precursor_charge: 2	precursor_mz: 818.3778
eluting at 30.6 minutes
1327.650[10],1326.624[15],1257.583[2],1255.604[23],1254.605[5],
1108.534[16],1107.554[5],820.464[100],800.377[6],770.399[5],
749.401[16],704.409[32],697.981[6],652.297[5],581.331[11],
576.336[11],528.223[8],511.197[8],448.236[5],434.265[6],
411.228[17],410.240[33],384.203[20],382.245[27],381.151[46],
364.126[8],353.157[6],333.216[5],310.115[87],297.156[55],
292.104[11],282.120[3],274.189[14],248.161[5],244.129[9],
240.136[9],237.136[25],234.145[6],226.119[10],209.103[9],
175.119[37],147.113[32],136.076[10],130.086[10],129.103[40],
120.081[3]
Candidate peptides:
#1 DGHAFSAC[Carbamidomethyl]VDKDSVK: 99%
PTMs: carbamidomethylation on C8
Calculated mass: 1634.7359 Da
Explained intensity: 39%
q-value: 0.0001
Peak identities: 120.081 Imm-F | 129.103 y1-H2O | 130.086 y1-NH3 | 147.113 y1 | 282.120 a3 | 292.104 b3-H2O | 310.115 b3 | 333.216 y3 | 353.157 a4 | 381.151 b4 | 448.236 y4 | 528.223 b5 | 576.336 y5 | 1108.534 y10 | 1255.604 y11 | 1326.624 y12

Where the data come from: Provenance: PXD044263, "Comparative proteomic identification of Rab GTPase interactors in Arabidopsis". The sample was taken from Arabidopsis thaliana. The sample: strain: Col-0; material: roots; treatment: naphthyl acetic acid; dose: 5 µM; time: 3 days after treatment (17 days growth); medium: 0.3x Murashige and Skoog, 1% sucrose, liquid; extract: anti-GFP co-immunoprecipitation of crosslinked microsomes. Proteolysis was carried out with trypsin. The measurements were made on Q Exactive.